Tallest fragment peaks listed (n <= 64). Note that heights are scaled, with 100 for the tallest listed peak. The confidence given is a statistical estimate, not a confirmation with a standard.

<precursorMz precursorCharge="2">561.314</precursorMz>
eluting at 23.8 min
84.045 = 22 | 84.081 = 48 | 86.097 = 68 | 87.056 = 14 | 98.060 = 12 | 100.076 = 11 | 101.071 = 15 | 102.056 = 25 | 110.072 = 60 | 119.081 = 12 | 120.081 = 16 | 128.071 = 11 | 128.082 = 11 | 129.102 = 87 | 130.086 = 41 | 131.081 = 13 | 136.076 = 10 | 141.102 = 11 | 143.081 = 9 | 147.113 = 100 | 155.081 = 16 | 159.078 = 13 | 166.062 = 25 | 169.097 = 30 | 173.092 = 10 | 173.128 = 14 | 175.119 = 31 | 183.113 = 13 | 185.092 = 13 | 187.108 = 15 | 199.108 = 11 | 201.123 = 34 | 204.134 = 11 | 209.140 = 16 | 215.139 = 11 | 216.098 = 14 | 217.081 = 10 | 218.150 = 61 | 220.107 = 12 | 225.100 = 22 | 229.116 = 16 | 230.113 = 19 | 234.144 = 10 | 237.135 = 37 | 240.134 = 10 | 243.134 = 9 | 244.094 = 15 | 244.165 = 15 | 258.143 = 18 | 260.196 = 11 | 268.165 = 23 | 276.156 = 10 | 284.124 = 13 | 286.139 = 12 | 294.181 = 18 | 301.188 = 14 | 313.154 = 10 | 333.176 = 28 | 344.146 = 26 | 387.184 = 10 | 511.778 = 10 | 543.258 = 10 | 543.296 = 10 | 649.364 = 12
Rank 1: VHHVFANVAK - 98%
Calculated monoisotopic mass: 1120.6142 Da | Explained intensity: 40% | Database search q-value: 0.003 | Source protein: 2-methoxy-6-polyprenyl-1,4-benzoquinol methylase, mitochondrial (coq-5, P34666) | Location: 57-66 | Protein's organism: Caenorhabditis elegans | Measured neutral mass: 1120.613 Da | Order not fixed by the main ion series: H3-V4, F5-V8
Peaks accounted for: 147.113 -> y1; 218.150 -> y2; 649.364 -> y6; 511.778 -> y9(2+); 237.135 -> b2; 129.102 -> y1-H2O; 130.086 -> y1-NH3; 201.123 -> y2-NH3; 209.140 -> a2; 84.081 -> immonium K-NH3; 87.056 -> immonium N; 110.072 -> immonium H; 120.081 -> immonium F

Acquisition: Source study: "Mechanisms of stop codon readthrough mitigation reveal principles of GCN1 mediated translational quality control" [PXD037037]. The study's record names Caenorhabditis elegans and Homo sapiens. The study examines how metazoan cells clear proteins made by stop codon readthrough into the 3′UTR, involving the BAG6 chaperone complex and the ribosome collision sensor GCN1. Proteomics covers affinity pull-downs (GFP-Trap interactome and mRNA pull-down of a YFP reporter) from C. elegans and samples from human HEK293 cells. For digestion, trypsin was used. Acquisition details: instrument Q Exactive HF, fragmentation HCD.